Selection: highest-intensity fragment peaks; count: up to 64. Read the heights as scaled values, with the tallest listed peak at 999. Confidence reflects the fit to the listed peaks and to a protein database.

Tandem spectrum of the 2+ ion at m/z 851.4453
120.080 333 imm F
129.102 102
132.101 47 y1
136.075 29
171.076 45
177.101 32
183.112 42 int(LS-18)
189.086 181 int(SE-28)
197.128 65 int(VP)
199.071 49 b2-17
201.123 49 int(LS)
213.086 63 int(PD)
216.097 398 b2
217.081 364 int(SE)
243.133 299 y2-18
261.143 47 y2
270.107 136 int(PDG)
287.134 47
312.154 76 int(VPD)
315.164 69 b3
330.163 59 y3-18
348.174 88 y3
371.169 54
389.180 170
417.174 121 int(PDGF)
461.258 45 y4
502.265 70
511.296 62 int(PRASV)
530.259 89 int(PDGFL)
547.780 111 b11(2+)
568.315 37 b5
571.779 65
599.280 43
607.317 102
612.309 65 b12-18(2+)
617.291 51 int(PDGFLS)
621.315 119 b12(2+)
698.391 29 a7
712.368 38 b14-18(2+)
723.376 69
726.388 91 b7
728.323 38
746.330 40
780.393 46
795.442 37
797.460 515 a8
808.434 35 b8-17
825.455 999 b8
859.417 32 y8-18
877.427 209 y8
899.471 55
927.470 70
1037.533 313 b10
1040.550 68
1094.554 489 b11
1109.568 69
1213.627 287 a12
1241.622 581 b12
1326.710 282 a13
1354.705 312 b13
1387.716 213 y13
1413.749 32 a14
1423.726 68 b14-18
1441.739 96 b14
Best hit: TNVPRASVPDGFLSEL - 0.99
Formula: C75H120N20O25; Precursor mass error: +1.6 ppm; Bonds covered: 11 of 15; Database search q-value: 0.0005; Taxon: Homo sapiens

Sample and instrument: The sample comes from Homo sapiens. Enzyme field: none; sample not digested. Data were collected with HCD fragmentation on LTQ Orbitrap.